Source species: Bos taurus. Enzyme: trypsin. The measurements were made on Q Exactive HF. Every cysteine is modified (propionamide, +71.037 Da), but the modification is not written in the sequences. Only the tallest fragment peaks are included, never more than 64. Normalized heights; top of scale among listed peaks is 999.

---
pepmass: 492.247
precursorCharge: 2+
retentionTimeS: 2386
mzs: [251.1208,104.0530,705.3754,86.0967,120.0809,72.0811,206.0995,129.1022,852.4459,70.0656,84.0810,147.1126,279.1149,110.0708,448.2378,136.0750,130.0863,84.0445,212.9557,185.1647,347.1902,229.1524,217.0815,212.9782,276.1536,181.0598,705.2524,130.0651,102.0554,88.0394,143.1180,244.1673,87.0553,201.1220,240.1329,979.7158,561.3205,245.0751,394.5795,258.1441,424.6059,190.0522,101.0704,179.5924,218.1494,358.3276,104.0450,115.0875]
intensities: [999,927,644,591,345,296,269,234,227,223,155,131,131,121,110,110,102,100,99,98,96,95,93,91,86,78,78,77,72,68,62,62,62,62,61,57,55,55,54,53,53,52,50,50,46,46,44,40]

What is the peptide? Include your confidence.
MFGSLTAEK (99%)

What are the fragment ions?
m/z 147.1126: y1
m/z 276.1536: y2
m/z 347.1902: y3
m/z 448.2378: y4
m/z 561.3205: y5
m/z 705.3754: y7
m/z 852.4459: y8
m/z 279.1149: b2
m/z 129.1022: y1-H2O
m/z 130.0863: y1-NH3
m/z 258.1441: y2-H2O
m/z 251.1208: a2
m/z 201.1220: internal SL
m/z 84.0445: immonium E-H2O
m/z 84.0810: immonium K-NH3
m/z 86.0967: immonium L/I
m/z 102.0554: immonium E
m/z 104.0530: immonium M
m/z 120.0809: immonium F

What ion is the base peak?
The ion at m/z 251.1208 is a2, corresponding to the first 2 residues (MF), charge 1+, minus CO.

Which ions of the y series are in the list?
y1, y2, y3, y4, y5, y7 and y8.